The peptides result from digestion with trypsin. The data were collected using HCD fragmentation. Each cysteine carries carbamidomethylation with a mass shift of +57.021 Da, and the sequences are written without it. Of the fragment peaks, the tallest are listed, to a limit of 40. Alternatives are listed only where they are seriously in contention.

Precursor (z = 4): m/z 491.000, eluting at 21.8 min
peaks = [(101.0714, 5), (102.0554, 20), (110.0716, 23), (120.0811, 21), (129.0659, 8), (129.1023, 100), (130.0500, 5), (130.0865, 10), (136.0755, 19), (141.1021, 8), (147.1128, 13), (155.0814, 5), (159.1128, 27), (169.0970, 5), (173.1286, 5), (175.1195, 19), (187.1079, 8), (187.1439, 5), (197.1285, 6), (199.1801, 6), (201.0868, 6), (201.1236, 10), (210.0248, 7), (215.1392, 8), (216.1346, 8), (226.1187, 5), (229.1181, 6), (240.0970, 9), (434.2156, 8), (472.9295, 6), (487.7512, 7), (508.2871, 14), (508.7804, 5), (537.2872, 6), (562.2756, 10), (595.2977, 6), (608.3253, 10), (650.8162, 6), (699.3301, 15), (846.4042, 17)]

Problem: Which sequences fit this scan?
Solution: SKSVELEDVKFHQCVR
Certainty: 90%

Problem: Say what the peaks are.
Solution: 101.07: Q immonium, 102.06: E immonium, 110.07: H immonium, 120.08: F immonium, 175.12: y1, 216.13: b2, 434.22: y3, 487.75: y7++, 537.29: y8++, 562.28: y4, 650.82: y10-NH3++, 699.33: y5, 846.40: y6

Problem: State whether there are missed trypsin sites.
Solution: 2, namely after K2 and K10.